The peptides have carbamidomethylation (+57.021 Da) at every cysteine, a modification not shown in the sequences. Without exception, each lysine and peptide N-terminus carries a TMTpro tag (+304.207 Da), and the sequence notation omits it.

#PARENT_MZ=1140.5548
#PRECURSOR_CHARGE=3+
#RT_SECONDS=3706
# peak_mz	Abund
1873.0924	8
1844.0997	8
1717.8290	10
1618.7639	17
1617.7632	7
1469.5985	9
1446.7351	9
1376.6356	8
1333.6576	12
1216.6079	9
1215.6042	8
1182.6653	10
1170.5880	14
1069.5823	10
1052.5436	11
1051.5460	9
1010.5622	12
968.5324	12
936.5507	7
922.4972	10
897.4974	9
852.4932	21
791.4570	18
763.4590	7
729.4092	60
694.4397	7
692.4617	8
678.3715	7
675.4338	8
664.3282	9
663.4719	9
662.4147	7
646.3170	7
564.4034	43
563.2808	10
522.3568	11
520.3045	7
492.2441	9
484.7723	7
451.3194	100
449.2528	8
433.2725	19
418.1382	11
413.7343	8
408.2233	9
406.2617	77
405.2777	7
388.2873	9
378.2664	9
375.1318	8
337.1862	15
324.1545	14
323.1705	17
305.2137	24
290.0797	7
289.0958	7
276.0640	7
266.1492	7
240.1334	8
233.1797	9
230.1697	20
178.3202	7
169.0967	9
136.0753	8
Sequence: TPPEPAATLCEQCDVLYCSACQLK
ID confidence: secure, 99%
Monoisotopic mass: 3418.6527 Da
Precursor error: -2.9 ppm
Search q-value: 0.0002
Protein match: Tripartite motif-containing protein 67 (TRIM67, Q6ZTA4)
Protein's organism: Homo sapiens
Order not fixed by the main ion series: P2-E4, P5-A6, C10-V15, S19-A20
Marked peaks:
136.0753  imm(Y)
169.0967  internal PA
240.1334  internal PAA
276.0640  internal CD
289.0958  internal QC
290.0797  internal CE
305.2137  cleaved tag
324.1545  internal PPE
375.1318  internal CDV
378.2664  a1
406.2617  b1
418.1382  internal CEQ
451.3194  y1
492.2441  internal PPEPA
563.2808  internal PPEPAA
564.4034  y2
675.4338  y3-NH3
692.4617  y3
729.4092  b4
852.4932  y4
897.4974  b6
968.5324  b7
1010.5622  y6
1069.5823  b8
1170.5880  y7
1182.6653  b9
1333.6576  y8
1446.7351  y9

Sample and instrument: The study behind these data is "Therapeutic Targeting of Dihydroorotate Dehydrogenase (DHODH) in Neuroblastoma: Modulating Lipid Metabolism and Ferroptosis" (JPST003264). The sample was obtained from Homo sapiens. The sample: strain: SK-N-BE(2)C; material: cells; medium: DMEM with 10% fetal bovine serum; mixed conditions: Regorafenib vs DMSO vehicle, DHODH shRNA knockdown vs LacZ control; fraction: fraction 7. Digested with trypsin. Instrument: Orbitrap Fusion Lumos (fragmentation by HCD).